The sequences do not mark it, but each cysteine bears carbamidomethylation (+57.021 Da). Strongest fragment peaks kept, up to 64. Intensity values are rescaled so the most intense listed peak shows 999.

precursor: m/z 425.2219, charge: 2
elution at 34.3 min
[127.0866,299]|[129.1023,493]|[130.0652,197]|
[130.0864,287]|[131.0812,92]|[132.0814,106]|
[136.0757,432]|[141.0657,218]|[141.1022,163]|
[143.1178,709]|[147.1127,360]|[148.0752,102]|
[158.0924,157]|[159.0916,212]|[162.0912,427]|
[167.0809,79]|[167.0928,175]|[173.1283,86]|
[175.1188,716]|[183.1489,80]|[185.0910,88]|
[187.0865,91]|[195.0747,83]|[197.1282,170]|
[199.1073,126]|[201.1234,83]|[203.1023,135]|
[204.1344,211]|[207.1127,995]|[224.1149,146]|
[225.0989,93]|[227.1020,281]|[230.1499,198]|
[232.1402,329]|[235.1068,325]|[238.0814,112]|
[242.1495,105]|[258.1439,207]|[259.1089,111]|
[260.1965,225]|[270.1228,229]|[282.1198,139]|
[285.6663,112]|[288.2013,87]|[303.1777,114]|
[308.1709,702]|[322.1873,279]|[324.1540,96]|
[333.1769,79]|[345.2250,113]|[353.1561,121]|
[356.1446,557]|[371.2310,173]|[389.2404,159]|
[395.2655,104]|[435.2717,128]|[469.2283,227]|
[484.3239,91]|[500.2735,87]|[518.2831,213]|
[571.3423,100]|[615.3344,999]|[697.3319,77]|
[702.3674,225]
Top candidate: FSPEELK
Reliability: firm, 99%
Formula: C39H60N8O13 | Error: +1.5 ppm | Matched intensity: 41% | Bond coverage: 6 of 6 | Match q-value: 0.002 | Protein's organism: Homo sapiens | Termini: one end was not made by the enzyme | Stretches of unproven order: none
Explained peaks: y1-H2O = 129.1023; y1-NH3 = 130.0864; y1 = 147.1127; a2 = 207.1127; b2 = 235.1068; y2 = 260.1965; y5^2 = 308.1709; PEE internal = 356.1446; y3-H2O = 371.2310; y3 = 389.2404; PEEL internal = 469.2283; y4-H2O = 500.2735; y4 = 518.2831; y5 = 615.3344; y6 = 702.3674

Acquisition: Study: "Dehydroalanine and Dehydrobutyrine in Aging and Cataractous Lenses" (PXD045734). The sample was obtained from Homo sapiens. Sample details: material: lens fiber cells; extract: urea-insoluble fraction; lens region: outer nucleus. The proteins underwent trypsin digestion. How were the spectra acquired? On Q Exactive, using HCD.